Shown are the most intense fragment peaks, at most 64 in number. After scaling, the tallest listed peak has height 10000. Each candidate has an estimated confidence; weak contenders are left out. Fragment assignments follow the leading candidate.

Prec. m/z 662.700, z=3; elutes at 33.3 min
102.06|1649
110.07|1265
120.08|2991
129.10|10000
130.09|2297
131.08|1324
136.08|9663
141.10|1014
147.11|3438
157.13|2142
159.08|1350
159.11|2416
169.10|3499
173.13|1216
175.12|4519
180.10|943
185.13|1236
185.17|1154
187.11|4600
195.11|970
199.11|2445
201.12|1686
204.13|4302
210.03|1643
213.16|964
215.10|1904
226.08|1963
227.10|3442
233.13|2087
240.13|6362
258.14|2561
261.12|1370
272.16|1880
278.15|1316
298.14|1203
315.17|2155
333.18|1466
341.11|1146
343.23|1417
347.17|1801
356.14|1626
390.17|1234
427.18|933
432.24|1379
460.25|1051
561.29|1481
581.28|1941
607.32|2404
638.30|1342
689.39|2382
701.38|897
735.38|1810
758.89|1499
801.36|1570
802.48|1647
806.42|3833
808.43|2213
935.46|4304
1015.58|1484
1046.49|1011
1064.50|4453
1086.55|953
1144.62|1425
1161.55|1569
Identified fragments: y1+ 147.11, y2+ 204.13, y3+ 333.18, y4+ 432.24, y5+ 561.29, y6+ 689.39, y9+ 1015.58, y10+ 1144.62, y12++ 701.38, y13++ 758.89, y14++ 808.43, b2+ 187.11, b3+ 258.14, y1-H2O+ 129.10, y1-NH3+ 130.09, y3-H2O+ 315.17, b2-H2O+ 169.10, b3-H2O+ 240.13, a2+ 159.11, SAI internal 272.16, imm E 102.06
Peptide matches: {"VSAIVDEKENVIKEVEGK": 0.99}
Calculated mass: 1985.0681 Da; Share of listed intensity explained: 41%; Backbone bonds with an ion: 13 of 17; Neutral mass: 1985.078 Da; Order taken from the database: V1-S2, E7-K8, N10-I12

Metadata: Origin (species): Homo sapiens. Recorded for this sample: material: ejaculated spermatozoa. Digestion protease: trypsin. Fragmentation method: HCD.